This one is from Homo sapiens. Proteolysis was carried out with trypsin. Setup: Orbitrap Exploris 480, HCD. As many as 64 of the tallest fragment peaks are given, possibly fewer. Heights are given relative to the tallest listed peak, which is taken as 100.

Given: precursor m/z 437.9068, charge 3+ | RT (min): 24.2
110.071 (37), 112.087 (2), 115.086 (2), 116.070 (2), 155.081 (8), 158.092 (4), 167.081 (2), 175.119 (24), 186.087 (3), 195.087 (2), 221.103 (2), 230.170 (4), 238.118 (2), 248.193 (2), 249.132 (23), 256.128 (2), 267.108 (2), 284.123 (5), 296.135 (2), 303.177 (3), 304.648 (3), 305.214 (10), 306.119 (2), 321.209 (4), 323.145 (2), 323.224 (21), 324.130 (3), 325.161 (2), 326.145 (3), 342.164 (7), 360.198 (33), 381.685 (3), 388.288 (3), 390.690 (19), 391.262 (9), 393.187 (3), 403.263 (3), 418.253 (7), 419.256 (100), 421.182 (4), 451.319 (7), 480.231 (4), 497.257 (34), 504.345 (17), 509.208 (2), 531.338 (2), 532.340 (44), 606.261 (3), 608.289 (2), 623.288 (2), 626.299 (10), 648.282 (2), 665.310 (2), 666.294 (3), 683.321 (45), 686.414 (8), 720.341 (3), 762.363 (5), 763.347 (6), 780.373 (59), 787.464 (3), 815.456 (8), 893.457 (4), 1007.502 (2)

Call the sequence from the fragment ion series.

The 3+ precursor at m/z 437.9068 corresponds to a neutral mass of 1310.699 Da.

The y ions, taken from the C-terminus, build up from water plus a proton (19.018):
y1 175.119: +156.101 = R
y2 303.177: +128.058 = Q
y3 360.198: +57.021 = G
y4 497.257: +137.059 = H
y5 626.299: +129.042 = E
y6 683.321: +57.022 = G
y7 780.373: +97.052 = P
y8 893.457: +113.084 = L/I
From the end of the y ladder to the whole peptide (MH+): 418.25 = N with the terminal +304.21

b series, read from the N-terminus, starting from a proton (1.007):
b1 419.256: +418.249 = N with the terminal +304.21
b2 532.340: +113.084 = L/I
b4 686.414: +154.074 = possibly G + P
b5 815.456: +129.042 = E

The match is the peptide [TMTpro]-NLPGEHGQR. Its calculated mass is 1310.702 Da. The mass differences alone cannot distinguish L from I.

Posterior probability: 99%
Fragment ions:
imm H 110.071
imm R-NH3 112.087
internal PG 155.081
y1-NH3 158.092
y1 175.119
internal GQ 186.087
internal HG 195.087
y4 2+ 249.132
internal EH 267.108
internal PGE 284.123
y2 303.177
y5-H2O 2+ 304.648
cleaved tag 305.214
internal GEH-H2O 306.119
internal HGQ 323.145
internal GEH 324.130
y6 2+ 342.164
y3 360.198
y7-H2O 2+ 381.685
y7 2+ 390.690
a1 391.262
b1 419.256
internal PGEH 421.182
y4-NH3 480.231
y4 497.257
a2 504.345
b2 532.340
internal PGEHGQ 606.261
y5-H2O 608.289
y5 626.299
y6-H2O 665.310
y6-NH3 666.294
y6 683.321
b4 686.414
y7-H2O 762.363
y7-NH3 763.347
y7 780.373
a5 787.464
b5 815.456
y8 893.457